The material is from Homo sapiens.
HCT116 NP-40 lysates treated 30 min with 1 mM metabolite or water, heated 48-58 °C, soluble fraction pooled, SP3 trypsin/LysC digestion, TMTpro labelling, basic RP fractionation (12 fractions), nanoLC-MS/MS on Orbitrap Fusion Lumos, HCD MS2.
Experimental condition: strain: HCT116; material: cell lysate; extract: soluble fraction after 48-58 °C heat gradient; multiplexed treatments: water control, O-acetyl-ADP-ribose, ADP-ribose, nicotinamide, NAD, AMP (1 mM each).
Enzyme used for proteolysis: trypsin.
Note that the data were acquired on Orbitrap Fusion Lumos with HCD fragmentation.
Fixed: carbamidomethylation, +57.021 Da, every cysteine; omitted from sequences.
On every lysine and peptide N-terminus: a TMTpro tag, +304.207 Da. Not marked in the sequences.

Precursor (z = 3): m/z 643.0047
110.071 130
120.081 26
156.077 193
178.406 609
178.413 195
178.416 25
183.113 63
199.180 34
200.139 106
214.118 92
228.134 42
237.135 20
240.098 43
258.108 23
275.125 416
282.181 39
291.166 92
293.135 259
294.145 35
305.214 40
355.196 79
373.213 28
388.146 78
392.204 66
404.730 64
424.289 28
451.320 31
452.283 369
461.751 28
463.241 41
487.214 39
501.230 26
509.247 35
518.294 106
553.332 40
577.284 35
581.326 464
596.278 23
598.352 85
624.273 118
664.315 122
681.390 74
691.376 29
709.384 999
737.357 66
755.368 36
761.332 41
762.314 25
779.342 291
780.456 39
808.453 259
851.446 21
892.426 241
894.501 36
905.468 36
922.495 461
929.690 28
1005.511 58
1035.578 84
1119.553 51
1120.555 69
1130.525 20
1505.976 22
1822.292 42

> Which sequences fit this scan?
FEQVNLLDSNAVHH
Reliability: 99%

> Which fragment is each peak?
156.077	y1
293.135	y2
392.204	y3
463.241	y4
577.284	y5
664.315	y6
779.342	y7
892.426	y8
1005.511	y9
1119.553	y10
452.283	b1
581.326	b2
709.384	b3
808.453	b4
922.495	b5
1035.578	b6
275.125	y2-H2O
761.332	y7-H2O
762.314	y7-NH3
691.376	b3-H2O
905.468	b5-NH3
424.289	a1
553.332	a2
681.390	a3
780.456	a4
894.501	a5
200.139	internal QV-CO
214.118	internal VN
228.134	internal QV
237.135	internal VH
240.098	internal EQ-H2O
258.108	internal EQ
388.146	internal DSNA
110.071	immonium H
120.081	immonium F
305.214	tag ion
1120.555	y10 isotope

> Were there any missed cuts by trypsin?
None were missed.

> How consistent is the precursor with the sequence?
The calculated value is m/z 643.0046, and the resulting error is +0.1 ppm.